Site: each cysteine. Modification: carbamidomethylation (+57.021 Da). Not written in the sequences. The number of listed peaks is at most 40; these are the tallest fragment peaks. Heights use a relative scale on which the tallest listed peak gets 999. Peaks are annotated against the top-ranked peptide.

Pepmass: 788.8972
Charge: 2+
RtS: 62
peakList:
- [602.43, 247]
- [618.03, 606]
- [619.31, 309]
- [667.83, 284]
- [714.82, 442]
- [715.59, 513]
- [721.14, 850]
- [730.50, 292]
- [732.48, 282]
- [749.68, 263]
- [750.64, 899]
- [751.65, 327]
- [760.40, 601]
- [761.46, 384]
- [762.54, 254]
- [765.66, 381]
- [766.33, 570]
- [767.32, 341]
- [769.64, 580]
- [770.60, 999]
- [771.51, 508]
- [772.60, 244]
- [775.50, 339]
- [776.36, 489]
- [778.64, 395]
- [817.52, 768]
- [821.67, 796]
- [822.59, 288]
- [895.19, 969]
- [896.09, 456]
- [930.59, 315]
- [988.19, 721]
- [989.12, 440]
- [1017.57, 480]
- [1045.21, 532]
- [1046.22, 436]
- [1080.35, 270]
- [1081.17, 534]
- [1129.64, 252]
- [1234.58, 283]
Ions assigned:
y6+ 602.43
y13++ 667.83
y7+ 730.50
y14++ 732.48
b7+ 760.40
b7+ isotope 761.46
y8+ 817.52
y9+ 930.59
y10+ 1017.57
b11-H2O+ 1129.64
Best match: LEEGMSLSQATALAR, confident, 99%
Formula: C65H113N19O24S
Bonds covered: 7 of 14

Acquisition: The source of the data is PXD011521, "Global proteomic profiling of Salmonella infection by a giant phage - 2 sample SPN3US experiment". Enzymatic digestion was performed using trypsin. For these measurements the instrument was LTQ Orbitrap Velos. Low-resolution MS/MS; allow 0.5 m/z on fragment masses.